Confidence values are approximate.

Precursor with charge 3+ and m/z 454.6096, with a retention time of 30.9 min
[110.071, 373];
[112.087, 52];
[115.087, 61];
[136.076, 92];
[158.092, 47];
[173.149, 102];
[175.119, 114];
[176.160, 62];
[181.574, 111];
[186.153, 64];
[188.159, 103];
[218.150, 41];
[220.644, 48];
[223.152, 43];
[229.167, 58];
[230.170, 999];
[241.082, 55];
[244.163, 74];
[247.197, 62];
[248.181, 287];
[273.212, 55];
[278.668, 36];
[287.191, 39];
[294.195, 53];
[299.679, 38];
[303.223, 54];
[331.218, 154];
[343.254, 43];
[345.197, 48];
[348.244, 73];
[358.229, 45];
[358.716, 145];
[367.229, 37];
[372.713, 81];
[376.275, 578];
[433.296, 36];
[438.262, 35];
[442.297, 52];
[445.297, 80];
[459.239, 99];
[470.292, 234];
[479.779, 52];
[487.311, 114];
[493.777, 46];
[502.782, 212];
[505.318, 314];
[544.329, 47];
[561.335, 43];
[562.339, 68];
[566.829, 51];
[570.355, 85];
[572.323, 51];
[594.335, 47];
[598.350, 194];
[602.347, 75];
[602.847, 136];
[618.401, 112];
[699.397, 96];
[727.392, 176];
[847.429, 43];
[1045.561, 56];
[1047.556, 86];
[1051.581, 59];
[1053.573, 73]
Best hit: [+229.1629]-TRQELEK[+229.1629] 0.99
Modified residues: a TMT 6/10/11-plex tag on the N-terminus and a TMT 6/10/11-plex tag on K7
Calculated mass: 1360.8080 Da
Bond coverage: 5 of 6
Protein: Myosin-10 (Myh10, Q61879)
Peak annotations: cleaved tag = 230.170; y(1) = 376.275; y(2) = 505.318; b(2)-NH3 = 470.292; b(3)-NH3 = 598.350; b(4)-NH3 = 727.392; b(1) = 331.218; y(2)-H2O = 487.311; y(3) = 618.401; b(4)++ = 372.713; b(2)++ = 244.163; a(1) = 303.223; immonium R-NH3 = 112.087; b(6)++ = 493.777; b(3)-NH3++ = 299.679

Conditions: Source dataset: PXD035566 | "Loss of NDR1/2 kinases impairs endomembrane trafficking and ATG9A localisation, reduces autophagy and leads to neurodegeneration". The sample was taken from Mus musculus. Conditions of this sample: strain: C57BL/6J background; material: hippocampus; time: postnatal day 20; extract: total proteome (phospho-enrichment flow-through), high-pH reversed-phase fraction; tmt mix: 5 control and 5 Ndr1/2 double knockout hippocampi; fraction: high-pH fraction 4. Digestion of the proteins employed trypsin. MS instrument: Orbitrap Eclipse | fragmentation: HCD.